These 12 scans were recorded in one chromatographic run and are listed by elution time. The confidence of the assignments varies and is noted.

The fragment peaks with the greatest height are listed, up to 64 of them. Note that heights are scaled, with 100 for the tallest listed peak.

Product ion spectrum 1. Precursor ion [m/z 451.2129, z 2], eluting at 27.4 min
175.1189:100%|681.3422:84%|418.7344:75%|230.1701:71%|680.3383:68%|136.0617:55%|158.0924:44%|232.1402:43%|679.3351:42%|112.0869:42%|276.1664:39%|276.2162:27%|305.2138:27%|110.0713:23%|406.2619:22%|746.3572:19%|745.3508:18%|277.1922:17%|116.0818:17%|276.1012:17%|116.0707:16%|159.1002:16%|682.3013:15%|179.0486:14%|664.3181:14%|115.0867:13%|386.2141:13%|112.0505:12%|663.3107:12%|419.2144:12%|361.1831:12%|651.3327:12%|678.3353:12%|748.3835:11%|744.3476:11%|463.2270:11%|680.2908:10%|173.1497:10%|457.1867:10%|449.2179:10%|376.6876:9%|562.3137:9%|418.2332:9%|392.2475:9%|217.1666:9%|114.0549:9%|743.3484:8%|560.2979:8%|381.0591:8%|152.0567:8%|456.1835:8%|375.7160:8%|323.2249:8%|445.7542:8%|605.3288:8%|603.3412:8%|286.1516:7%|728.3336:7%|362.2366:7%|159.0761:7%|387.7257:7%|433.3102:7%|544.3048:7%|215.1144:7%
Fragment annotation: none made
Proposed peptide: unassigned

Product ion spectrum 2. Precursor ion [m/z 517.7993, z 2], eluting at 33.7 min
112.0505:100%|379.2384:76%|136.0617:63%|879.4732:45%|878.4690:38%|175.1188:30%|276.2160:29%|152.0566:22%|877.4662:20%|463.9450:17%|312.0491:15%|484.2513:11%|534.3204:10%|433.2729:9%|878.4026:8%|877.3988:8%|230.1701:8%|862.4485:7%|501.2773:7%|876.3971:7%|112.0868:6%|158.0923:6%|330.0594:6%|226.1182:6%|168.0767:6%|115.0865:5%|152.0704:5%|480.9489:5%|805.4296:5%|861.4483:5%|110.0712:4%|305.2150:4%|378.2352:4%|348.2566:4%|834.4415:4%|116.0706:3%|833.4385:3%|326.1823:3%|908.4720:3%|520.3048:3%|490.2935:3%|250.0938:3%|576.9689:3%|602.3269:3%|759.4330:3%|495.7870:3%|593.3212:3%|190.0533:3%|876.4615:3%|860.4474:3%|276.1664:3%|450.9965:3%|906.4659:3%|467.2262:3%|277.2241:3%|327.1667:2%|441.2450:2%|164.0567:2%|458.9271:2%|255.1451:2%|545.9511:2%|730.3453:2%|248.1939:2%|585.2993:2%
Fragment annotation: none made
Proposed peptide: unknown

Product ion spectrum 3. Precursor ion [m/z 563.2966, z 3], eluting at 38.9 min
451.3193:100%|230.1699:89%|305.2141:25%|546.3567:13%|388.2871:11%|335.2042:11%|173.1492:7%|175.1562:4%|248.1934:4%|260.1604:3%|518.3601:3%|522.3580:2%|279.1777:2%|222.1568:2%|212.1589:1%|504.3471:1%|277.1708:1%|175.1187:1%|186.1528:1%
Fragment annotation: none made
Proposed peptide: none found

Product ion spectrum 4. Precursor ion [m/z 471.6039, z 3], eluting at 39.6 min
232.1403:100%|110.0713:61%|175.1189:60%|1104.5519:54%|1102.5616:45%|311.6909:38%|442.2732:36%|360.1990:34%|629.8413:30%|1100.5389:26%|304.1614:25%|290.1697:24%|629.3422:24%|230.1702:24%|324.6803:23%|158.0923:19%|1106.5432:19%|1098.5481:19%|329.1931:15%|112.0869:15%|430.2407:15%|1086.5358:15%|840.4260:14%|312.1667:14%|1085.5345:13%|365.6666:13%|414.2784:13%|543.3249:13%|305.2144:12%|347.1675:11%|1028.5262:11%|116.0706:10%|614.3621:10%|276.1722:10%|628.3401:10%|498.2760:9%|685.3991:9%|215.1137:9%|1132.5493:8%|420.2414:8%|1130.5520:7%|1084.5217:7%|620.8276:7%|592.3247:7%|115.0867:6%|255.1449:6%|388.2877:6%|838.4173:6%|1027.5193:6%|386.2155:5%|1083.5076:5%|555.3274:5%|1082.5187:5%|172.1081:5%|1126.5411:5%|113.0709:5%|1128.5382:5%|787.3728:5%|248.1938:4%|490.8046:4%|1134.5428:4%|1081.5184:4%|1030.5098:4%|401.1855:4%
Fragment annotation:
| m/z | ion |
|---|---|
| 112.09 | immonium R-17 |
| 158.09 | y1-17 |
| 175.12 | y1 |
| 304.16 | y2 |
| 305.21 | whole tag |
| 490.80 | b4^2 |
| 555.33 | b5^2 |
Proposed peptide: [TMTpro]-GEK[TMTpro]GEER (tentative, 50%); something unlisted (tentative, 50%)

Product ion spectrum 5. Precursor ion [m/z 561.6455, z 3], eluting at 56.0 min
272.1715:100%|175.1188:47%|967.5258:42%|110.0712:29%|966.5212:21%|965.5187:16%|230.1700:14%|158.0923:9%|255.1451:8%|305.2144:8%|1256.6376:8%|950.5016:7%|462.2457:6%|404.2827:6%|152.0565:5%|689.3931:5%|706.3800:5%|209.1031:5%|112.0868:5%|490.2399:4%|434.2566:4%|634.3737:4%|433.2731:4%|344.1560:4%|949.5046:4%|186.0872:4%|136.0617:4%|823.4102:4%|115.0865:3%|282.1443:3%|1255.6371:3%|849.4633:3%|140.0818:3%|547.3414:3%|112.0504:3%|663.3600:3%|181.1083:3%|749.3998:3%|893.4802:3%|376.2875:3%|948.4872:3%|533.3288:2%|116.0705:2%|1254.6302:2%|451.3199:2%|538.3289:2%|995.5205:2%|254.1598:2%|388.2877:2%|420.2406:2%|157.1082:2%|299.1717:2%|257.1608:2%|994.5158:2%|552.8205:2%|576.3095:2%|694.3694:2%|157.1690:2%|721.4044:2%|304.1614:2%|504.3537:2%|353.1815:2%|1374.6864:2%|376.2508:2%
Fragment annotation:
| m/z | ion |
|---|---|
| 112.09 | immonium R-17 |
| 157.11 | y1-18 |
| 158.09 | y1-17 |
| 175.12 | y1 |
| 254.16 | y2-18 |
| 255.15 | y2-17 |
| 272.17 | y2 |
| 305.21 | whole tag |
| 376.29 | a1 |
| 404.28 | b1 |
| 533.33 | b2 |
| 634.37 | b3 |
| 663.36 | int DK[TMTpro]D |
| 706.38 | b7^2 |
| 721.40 | a4 |
| 749.40 | b4 |
Proposed peptide: [TMTpro]-VETDK[TMTpro]DDPR (leaning, 80%); something unlisted (doubtful, 20%)

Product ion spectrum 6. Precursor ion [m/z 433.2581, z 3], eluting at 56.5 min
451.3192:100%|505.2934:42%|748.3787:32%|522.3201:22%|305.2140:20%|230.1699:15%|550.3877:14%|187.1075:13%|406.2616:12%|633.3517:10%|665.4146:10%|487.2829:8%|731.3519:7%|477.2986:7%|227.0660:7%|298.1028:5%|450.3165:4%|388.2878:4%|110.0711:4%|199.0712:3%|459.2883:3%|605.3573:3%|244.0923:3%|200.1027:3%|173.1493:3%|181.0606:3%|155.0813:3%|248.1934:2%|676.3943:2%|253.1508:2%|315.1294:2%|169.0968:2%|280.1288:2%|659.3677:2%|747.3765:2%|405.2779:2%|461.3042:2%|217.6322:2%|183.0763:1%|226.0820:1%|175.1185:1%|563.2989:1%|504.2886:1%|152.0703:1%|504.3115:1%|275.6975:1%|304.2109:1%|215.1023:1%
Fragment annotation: none made
Proposed peptide: unknown

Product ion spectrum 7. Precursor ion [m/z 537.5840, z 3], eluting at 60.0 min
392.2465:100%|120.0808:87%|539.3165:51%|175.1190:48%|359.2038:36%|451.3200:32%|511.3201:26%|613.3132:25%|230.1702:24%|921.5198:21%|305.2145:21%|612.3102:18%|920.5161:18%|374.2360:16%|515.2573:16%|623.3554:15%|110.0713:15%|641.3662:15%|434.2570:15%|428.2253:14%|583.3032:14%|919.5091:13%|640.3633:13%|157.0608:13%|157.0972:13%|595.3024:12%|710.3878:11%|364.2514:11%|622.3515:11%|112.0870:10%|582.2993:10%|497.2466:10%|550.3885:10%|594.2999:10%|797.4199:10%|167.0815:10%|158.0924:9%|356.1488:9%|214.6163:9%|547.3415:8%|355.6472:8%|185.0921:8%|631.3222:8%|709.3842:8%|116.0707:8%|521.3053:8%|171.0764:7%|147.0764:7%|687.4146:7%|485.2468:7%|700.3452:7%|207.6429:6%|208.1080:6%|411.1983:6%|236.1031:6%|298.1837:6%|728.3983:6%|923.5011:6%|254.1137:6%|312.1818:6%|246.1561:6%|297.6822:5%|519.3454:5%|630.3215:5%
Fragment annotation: none made
Proposed peptide: unassigned

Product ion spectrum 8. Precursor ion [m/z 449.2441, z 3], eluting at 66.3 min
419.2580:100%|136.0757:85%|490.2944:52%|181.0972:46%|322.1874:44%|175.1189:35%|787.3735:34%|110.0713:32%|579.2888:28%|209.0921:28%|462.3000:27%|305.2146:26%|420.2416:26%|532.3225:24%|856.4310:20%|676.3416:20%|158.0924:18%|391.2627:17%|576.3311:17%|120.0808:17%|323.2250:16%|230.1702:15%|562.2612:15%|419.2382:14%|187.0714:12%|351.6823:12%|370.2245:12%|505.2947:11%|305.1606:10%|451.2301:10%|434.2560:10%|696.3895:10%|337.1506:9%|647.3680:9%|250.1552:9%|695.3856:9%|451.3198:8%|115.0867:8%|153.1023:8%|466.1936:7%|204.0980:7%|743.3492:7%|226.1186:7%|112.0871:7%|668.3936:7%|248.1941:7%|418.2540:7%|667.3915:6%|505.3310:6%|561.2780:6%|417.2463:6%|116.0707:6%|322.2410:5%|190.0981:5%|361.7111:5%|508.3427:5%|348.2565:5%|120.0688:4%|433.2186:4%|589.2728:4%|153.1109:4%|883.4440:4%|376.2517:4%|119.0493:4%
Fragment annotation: none made
Proposed peptide: unknown

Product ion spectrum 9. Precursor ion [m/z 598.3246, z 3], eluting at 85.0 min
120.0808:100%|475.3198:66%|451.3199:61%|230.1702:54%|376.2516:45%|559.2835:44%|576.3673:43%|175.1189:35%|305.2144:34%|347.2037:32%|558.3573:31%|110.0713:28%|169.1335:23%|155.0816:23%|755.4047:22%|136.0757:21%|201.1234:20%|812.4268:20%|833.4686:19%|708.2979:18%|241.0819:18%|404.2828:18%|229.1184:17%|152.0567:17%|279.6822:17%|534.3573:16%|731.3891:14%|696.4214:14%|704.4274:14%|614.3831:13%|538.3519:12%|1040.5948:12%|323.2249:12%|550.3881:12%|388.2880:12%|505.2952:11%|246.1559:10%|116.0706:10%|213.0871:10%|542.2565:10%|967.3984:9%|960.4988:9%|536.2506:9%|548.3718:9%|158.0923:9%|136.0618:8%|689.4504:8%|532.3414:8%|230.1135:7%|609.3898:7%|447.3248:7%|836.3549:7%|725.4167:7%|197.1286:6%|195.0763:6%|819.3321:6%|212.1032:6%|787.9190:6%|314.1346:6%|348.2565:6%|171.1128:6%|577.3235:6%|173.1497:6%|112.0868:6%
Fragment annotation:
| m/z | ion |
|---|---|
| 112.09 | immonium R-17 |
| 158.09 | y1-17 |
| 175.12 | y1 |
| 305.21 | whole tag |
| 347.20 | y3 |
| 404.28 | b1 |
| 704.43 | b4 |
| 833.47 | b5 |
| 960.50 | y8 |
Proposed peptide: [TMTpro]-VSGREENRVDATR (tentative, 50%); something unlisted (tentative, 50%)

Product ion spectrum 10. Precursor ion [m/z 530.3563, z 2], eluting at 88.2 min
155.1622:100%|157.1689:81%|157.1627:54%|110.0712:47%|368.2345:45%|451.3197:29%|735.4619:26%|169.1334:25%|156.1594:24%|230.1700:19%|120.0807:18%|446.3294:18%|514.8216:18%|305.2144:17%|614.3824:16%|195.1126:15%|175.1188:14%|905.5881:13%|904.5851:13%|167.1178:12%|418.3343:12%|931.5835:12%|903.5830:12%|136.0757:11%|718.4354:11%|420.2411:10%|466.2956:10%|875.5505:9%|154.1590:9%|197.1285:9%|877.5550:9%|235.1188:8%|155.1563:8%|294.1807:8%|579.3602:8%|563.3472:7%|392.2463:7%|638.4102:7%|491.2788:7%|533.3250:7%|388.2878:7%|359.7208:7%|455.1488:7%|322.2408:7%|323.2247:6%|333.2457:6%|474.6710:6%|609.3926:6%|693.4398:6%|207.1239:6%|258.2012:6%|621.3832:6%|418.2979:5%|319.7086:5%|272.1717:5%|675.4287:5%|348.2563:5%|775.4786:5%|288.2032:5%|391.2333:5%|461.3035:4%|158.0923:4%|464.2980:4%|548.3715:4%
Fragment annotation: none made
Proposed peptide: no peptide assigned

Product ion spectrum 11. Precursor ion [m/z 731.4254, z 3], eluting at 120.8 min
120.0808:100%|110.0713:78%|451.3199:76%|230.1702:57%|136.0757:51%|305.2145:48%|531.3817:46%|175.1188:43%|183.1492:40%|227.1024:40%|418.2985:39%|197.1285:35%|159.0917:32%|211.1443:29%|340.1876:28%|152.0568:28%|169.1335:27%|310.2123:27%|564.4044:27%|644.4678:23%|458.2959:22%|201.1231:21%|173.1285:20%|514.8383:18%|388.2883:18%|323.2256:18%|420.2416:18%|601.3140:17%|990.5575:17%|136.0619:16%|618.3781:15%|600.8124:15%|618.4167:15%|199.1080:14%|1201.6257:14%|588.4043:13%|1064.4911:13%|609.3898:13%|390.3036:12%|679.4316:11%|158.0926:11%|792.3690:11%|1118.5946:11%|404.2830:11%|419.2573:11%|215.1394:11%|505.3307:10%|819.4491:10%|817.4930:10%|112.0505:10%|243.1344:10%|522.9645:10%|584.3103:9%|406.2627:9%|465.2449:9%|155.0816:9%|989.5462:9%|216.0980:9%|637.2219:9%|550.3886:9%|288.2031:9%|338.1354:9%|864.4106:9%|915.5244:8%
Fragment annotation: none made
Proposed peptide: no confident match

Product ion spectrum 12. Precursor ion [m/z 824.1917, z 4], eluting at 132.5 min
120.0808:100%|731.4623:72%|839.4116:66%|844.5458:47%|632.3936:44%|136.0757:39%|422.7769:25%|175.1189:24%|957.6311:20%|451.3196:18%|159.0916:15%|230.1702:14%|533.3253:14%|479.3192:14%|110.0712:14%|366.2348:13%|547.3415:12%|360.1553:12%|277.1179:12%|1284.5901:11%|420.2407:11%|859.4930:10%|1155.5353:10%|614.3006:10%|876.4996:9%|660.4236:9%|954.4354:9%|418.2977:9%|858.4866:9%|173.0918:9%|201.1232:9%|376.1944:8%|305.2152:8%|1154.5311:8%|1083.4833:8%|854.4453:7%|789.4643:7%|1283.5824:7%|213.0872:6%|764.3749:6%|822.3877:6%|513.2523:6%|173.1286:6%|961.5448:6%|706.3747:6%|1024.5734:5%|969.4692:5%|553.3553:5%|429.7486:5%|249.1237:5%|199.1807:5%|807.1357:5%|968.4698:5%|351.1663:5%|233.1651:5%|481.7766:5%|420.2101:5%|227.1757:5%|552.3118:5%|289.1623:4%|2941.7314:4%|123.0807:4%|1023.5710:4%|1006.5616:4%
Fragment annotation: none made
Proposed peptide: no reliable match
Several fragments fit a peptide of similar m/z: [TMTpro]-DLVVLLFETALLSSGFSLEDPQTHSNR [z=4] - y1 175.12, y2 289.16, y3 376.19, y4 513.25, b2 533.33, y5 614.30, b3 632.39, b4 731.46, y7 839.41, b5 844.55, y8 954.44, b6 957.63, y9 1083.48

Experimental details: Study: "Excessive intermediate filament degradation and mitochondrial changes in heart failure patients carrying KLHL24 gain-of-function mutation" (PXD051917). Derived from Homo sapiens. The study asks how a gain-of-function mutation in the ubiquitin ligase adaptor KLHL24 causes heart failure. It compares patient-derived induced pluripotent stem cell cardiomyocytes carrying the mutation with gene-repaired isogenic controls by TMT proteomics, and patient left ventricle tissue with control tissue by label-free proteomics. Protease: trypsin. Recorded with HCD fragmentation (instrument: Orbitrap Exploris 480).